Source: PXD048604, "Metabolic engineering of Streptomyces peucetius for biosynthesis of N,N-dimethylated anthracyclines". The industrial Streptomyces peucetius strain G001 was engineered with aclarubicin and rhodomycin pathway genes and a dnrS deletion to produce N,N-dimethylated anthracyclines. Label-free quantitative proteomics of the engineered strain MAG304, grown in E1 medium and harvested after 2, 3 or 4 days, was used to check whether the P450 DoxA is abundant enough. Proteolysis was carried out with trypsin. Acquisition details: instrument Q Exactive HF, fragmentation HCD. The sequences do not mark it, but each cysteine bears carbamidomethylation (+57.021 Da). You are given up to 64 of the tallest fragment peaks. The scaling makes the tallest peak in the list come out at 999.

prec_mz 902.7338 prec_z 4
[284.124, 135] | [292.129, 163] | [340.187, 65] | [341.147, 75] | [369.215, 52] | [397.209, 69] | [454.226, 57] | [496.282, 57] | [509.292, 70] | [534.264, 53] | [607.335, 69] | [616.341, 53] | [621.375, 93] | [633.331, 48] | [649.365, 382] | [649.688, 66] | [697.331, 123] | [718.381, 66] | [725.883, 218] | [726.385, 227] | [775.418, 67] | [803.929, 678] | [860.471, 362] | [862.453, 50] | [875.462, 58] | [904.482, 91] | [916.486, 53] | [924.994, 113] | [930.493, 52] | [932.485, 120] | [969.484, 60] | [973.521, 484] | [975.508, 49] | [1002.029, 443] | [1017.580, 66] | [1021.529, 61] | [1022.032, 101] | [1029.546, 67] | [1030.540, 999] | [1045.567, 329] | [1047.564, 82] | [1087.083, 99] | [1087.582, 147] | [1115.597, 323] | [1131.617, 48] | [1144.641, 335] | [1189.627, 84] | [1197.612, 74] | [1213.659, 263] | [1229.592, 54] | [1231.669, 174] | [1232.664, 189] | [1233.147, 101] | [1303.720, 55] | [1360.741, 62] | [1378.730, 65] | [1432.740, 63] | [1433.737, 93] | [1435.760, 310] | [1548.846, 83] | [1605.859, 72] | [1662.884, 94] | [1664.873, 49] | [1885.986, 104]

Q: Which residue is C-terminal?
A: That is arginine (R).

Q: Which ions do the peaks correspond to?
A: 697.331 [y(5)], 1197.612 [y(9)], 725.883 [y(11)++], 775.418 [y(12)++], 803.929 [y(13)++], 860.471 [y(14)++], 924.994 [y(15)++], 973.521 [y(16)++], 1002.029 [y(17)++], 1030.540 [y(18)++], 1087.083 [y(19)++], 1115.597 [y(20)++], 649.365 [b(6)], 875.462 [b(8)], 932.485 [b(9)], 1045.567 [b(10)], 1144.641 [b(11)], 1231.669 [b(12)], 616.341 [b(12)++], 1378.730 [b(13)], 1435.760 [b(14)], 718.381 [b(14)++], 1548.846 [b(15)], 1605.859 [b(16)], 1662.884 [b(17)], 292.129 [y(4)-NH3++], 1432.740 [y(11)-H2O], 1433.737 [y(11)-NH3], 916.486 [y(15)-NH3++], 1021.529 [y(18)-H2O++], 1022.032 [y(18)-NH3++], 1213.659 [b(12)-H2O], 607.335 [b(12)-H2O++], 1360.741 [b(13)-H2O], 621.375 [a(6)], 1017.580 [a(10)], 284.124 [int PEG], 340.187 [int PEI], 341.147 [int GGPE], 397.209 [int PEGL], 726.385 [y(11)++ iso1], 1087.582 [y(19)++ iso1], 1232.664 [b(12) iso1]

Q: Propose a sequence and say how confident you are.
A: {"LAVDLHPEGLVSFGLGGPEIGVPRPQFKPYFDR": "99%"}

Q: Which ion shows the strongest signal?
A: What appears at m/z 1030.540 is y(18)++, namely the last 18 residues (GGPEIGVPRPQFKPYFDR), charge 2+.

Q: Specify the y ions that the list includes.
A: y5, y9, y11, y12, y13, y14, y15, y16, y17, y18, y19 and y20.

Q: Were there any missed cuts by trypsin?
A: No.